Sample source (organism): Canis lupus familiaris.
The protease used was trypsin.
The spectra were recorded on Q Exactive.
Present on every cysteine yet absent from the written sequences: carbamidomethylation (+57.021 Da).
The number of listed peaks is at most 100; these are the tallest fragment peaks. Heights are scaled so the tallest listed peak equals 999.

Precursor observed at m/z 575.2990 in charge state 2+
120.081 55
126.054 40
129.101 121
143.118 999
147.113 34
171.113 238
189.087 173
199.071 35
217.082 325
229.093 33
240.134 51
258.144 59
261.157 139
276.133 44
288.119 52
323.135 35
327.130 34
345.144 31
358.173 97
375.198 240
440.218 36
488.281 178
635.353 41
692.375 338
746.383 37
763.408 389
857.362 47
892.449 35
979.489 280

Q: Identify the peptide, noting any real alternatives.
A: GISEAGFLNNK (prob. 99%)

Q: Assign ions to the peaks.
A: F immonium 120.081 | y1-H2O 129.101 | a2 143.118 | y1 147.113 | b2 171.113 | internal SE-CO 189.087 | internal SE-H2O 199.071 | internal SE 217.082 | internal NN 229.093 | b3-H2O 240.134 | b3 258.144 | y2 261.157 | internal AGF 276.133 | internal SEA 288.119 | y3-NH3 358.173 | y3 375.198 | b5-H2O 440.218 | y4 488.281 | y5 635.353 | y6 692.375 | y7-NH3 746.383 | y7 763.408 | y8 892.449 | y9 979.489

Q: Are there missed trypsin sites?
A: No site was missed.

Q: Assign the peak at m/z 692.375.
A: Peak at m/z 692.375, assigned y6: the last 6 residues (GFLNNK), charge 1+.